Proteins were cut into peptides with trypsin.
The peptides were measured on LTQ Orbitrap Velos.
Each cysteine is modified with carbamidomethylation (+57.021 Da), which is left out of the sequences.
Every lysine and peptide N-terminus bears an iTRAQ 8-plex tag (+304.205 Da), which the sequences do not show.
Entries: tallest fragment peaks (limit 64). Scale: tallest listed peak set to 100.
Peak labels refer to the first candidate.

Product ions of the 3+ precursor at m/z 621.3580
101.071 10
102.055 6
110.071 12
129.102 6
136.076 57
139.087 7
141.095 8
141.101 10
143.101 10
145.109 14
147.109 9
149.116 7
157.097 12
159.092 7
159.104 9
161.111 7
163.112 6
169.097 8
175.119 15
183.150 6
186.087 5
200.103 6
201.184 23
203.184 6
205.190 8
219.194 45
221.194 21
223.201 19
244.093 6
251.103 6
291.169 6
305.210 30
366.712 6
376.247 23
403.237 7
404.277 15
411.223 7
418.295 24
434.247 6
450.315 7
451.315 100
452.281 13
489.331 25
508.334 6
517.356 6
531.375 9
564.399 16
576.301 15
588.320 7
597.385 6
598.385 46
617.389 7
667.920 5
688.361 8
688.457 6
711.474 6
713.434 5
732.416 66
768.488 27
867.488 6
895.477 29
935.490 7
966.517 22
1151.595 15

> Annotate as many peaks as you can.
451.315 -> y1; 732.416 -> b4; 136.076 -> imm(Y); 598.385 -> y2; 305.210 -> tag ion; 895.477 -> b5; 768.488 -> y4; 489.331 -> b2; 376.247 -> b1; 966.517 -> b6; 1151.595 -> b8; 101.071 -> imm(Q); 617.389 -> b3; 711.474 -> y3; 244.093 -> internal QD; 867.488 -> a5; 200.103 -> internal AQ; 186.087 -> internal QG

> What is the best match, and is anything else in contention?
ALQDYAQGLFK
Probability: 99%

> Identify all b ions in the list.
b1, b2, b3, b4, b5, b6 and b8.

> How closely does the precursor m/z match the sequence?
Compared with the calculated m/z (621.3592), the error amounts to -2.0 ppm.

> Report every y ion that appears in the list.
y1, y2, y3 and y4.